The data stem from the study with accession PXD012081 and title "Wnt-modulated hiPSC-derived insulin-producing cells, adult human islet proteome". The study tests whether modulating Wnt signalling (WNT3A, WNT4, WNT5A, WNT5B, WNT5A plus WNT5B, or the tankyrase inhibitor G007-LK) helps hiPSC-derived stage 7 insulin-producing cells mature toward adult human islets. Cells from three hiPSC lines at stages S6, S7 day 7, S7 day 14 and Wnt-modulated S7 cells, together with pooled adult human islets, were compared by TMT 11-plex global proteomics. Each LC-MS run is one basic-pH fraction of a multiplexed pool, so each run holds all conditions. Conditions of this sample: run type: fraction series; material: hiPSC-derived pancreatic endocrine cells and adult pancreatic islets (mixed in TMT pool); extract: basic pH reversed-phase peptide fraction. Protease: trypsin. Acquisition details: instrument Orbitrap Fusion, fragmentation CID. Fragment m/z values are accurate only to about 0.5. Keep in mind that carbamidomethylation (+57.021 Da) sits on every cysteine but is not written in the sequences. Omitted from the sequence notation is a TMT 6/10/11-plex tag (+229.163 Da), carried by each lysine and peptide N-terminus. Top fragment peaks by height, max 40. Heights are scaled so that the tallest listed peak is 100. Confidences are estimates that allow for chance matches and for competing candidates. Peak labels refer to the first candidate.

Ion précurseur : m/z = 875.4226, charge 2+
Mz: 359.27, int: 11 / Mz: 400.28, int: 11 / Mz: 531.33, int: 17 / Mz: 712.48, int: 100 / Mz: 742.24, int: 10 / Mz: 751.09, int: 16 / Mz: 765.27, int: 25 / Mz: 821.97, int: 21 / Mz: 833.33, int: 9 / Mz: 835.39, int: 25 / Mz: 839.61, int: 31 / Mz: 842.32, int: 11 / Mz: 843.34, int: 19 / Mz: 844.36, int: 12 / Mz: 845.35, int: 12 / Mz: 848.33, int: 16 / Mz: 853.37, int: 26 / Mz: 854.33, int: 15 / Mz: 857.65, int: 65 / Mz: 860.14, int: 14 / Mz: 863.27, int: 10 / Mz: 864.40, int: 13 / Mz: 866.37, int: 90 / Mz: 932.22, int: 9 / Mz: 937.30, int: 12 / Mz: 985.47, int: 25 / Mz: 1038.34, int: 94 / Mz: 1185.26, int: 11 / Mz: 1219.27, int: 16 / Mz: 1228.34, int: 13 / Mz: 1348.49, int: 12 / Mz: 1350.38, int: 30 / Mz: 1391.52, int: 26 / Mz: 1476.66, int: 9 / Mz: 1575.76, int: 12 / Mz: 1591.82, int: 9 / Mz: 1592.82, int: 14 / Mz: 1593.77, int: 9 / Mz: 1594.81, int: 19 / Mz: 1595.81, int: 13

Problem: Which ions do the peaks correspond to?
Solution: {"y5": 712.48, "y8 +GTD": 985.47, "y11 +GGE": 1228.34, "y12 +Y": 1391.52, "b1 +E": 359.27, "b5": 765.27, "b8 +GTD": 1038.34, "b9 +F": 1185.26, "b10 +Y": 1348.49, "b11 +Q": 1476.66, "b12 +V": 1575.76, "precursor-H2O++": 866.37}

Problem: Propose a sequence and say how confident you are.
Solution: {"EYGGEGTDFYQVR": "90%"}

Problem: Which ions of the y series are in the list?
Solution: y5, y8, y11 and y12.

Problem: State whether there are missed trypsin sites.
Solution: Zero missed sites.